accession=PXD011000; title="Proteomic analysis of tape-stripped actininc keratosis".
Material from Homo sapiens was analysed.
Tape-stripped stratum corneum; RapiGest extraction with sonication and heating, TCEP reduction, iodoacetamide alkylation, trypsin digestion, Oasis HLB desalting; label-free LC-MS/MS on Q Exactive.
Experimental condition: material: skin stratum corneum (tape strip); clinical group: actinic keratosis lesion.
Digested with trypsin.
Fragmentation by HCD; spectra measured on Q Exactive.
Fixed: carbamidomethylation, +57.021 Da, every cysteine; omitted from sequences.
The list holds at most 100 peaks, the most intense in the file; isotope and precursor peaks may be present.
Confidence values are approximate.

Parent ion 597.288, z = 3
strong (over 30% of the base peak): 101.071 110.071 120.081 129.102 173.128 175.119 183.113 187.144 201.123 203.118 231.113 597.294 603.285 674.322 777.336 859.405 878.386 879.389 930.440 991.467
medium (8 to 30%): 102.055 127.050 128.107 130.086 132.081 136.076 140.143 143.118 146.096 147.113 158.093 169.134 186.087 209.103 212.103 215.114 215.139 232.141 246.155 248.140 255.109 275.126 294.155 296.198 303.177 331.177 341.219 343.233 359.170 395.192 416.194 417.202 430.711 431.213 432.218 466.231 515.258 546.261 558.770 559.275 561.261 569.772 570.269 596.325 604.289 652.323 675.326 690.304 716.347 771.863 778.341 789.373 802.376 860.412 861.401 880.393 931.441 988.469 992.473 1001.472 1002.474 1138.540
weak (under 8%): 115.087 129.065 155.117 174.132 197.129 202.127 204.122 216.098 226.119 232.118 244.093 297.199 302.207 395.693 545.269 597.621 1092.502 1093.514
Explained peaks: 175.119 -> y1, 232.141 -> y2, 303.177 -> y3, 432.218 -> y4, 546.261 -> y5, 603.285 -> y6, 674.322 -> y7, 802.376 -> y8, 859.405 -> y9, 930.440 -> y10, 1001.472 -> y11, 1138.540 -> y12, 569.772 -> y12^2+, 716.347 -> y15^2+, 231.113 -> b2, 359.170 -> b3, 416.194 -> b4, 515.258 -> b5, 652.323 -> b6, 789.373 -> b7, 395.192 -> b7^2+, 430.711 -> b8^2+, 466.231 -> b9^2+, 988.469 -> b10, 558.770 -> b11^2+, 158.093 -> y1-17, 215.114 -> y2-17, 561.261 -> y12-17^2+, 771.863 -> y16-17^2+, 146.096 -> a1, 203.118 -> a2, 331.177 -> a3, 129.065 -> AG internal, 186.087 -> GQ internal, 209.103 -> HA internal, 216.098 -> NE-28 internal, 244.093 -> NE internal, 275.126 -> HH internal, 294.155 -> GVH internal, 417.202 -> HHAA internal, 431.213 -> GVHH internal, 101.071 -> Q immonium, 102.055 -> E immonium, 110.071 -> H immonium, 120.081 -> F immonium, 204.122 -> a2 isotope, 232.118 -> b2 isotope, 395.693 -> b7^2+ isotope, 559.275 -> b11^2+ isotope, 570.269 -> y12^2+ isotope, 604.289 -> y6 isotope, 675.326 -> y7 isotope, 860.412 -> y9 isotope, 931.441 -> y10 isotope, 1002.474 -> y11 isotope
Hits: {"[Delta:H(2)C(2)]-FGQGVHHAAGQAGNEAGR": 0.90}
PTMs: an acetaldehyde adduct on the N-terminus | Bonds covered: 16 of 17 | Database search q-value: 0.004 | Measured neutral mass: 1788.842 Da | Residues the ladder does not order: F1-G2